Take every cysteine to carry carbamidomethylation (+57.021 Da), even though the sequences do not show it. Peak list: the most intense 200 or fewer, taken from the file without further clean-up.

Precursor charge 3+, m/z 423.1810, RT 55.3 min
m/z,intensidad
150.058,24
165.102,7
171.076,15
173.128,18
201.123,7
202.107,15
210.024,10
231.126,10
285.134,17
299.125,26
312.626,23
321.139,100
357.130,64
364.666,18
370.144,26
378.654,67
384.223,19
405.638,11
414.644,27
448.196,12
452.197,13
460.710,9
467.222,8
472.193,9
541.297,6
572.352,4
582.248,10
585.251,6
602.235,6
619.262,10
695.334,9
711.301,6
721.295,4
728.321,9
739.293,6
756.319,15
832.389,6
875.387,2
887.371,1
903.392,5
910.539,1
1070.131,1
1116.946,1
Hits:
1. GNHYFHFQSM | 0.99
Mods: none
Elemental formula: C58H74N16O15S
Calculated mass: 1266.5240 Da
Share of listed intensity explained: 15%
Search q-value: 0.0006
Source protein: Hemopexin (hpxa, A0A1S3PQV6)
Protein's organism: Salmo salar
Precursor neutral mass: 1266.521 Da
Cleavage: one end was not made by the enzyme
Annotation:
- 150.058: y1
- 472.193: b4
- 619.262: b5
- 756.319: b6
- 903.392: b7
- 452.197: b7^2
- 602.235: b5-17
- 739.293: b6-17
- 728.321: a6
- 875.387: a7

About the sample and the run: Source species: Salmo salar. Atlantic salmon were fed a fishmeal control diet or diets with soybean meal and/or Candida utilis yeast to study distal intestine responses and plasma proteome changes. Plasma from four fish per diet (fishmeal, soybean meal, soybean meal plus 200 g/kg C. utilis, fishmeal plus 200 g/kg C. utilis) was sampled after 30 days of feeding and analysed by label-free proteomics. Experimental condition: material: blood plasma. enzyme=trypsin. Data were collected on Q Exactive.